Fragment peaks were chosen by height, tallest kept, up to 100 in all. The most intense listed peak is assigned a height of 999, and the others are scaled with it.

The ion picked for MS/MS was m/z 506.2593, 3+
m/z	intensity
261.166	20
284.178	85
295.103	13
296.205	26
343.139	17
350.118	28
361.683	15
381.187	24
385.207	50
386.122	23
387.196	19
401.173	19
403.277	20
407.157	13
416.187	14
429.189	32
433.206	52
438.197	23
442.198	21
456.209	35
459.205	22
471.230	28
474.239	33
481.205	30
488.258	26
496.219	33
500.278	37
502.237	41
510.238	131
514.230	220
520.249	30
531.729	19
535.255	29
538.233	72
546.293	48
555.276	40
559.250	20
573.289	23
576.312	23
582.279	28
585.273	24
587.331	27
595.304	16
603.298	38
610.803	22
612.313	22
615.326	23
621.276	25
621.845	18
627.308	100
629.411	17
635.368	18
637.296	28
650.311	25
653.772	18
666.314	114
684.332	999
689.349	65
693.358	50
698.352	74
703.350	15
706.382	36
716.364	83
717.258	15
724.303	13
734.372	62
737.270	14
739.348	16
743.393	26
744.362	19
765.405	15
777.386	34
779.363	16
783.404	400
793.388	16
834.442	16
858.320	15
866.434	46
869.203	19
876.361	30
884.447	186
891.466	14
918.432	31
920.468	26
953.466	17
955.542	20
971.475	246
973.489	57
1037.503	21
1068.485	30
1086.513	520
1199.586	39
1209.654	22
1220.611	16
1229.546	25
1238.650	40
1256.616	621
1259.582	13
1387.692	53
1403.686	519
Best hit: IFGIN(+0.98)STVGIDDHK
Reliability: 0.99
Chemical formula: C67H105N17O23
Cleavages seen: 10 of 13
Protein match: ORM1 protein 2 (AM587_10015394, W2L589)
Protein positions: 142-155
Protein's organism: Phytophthora nicotianae
Precursor neutral mass: 1515.756 Da
Residues the ladder does not order: D11-K14
Explained peaks:
381.187 y3-18
385.207 int VGID
433.206 int FGIN(+0.98)
481.205 int IDDH
496.219 y4-18
514.230 y4
546.293 b5
615.326 b6-18
627.308 y5
666.314 y6-18
684.332 y6
706.382 a7
716.364 b7-18
734.372 b7
783.404 y7
866.434 y8-18
884.447 y8
953.466 y9-18
971.475 y9
1068.485 y10-18
1086.513 y10
1199.586 y11
1256.616 y12
1403.686 y13

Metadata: Sample species: Phytophthora nicotianae. Recorded for this sample: material: zoospore flagella membrane fraction; time: zoospore stage; medium: V8 liquid medium, then 2% water agar for 7 days, zoospores released in water; extract: membrane-enriched (Mem-PER), SDS-PAGE gel band in-gel tryptic digest. Digest: trypsin. Mass spectrometer used: timsTOF Pro.